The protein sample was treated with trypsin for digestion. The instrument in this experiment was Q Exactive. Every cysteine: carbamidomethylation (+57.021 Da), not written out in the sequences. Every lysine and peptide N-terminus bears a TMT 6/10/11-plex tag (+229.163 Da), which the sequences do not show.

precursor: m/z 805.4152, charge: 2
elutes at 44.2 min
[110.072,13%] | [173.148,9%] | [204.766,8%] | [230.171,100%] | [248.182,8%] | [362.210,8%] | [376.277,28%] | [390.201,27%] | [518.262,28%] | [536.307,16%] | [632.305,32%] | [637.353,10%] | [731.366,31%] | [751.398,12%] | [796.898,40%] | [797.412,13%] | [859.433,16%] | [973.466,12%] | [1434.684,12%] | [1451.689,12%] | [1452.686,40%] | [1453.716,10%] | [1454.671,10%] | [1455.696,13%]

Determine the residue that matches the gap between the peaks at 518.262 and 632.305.
The observed gap, 114.043, agrees with the residue mass of asparagine (N), 114.043.

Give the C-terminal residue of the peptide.
K = lysine.

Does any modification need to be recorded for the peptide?
No modification to report.

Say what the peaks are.
376.277 y1 +K, 536.307 y2 +C, 637.353 y3 +T, 751.398 y4 +N, 390.201 b1 +C, 518.262 b2 +Q, 632.305 b3 +N, 731.366 b4 +V, 859.433 b5 +Q, 973.466 b6 +N, 362.210 a1, 796.898 precursor-NH3²⁺, 230.171 whole tag

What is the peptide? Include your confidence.
1. CQNVQNTCK	99%